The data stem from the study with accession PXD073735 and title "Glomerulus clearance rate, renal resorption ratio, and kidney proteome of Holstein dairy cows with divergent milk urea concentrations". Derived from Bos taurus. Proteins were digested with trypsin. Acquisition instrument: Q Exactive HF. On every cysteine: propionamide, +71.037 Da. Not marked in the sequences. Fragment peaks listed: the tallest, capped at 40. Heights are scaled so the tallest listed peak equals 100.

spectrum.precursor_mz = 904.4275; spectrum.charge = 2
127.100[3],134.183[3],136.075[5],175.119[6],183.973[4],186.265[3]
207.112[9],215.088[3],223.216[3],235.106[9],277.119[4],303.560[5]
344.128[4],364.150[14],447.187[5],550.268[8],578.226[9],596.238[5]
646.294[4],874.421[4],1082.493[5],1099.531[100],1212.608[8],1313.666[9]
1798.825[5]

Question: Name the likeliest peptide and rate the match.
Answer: SFEMTIPQFQNFYR, probability 0.99

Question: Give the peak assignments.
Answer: 136.075: imm(Y) | 175.119: y1 | 207.112: a2 | 235.106: b2 | 277.119: internal-FE | 364.150: b3 | 550.268: y8++ | 578.226: b5-H2O | 596.238: b5 | 874.421: y6 | 1099.531: y8 | 1212.608: y9 | 1313.666: y10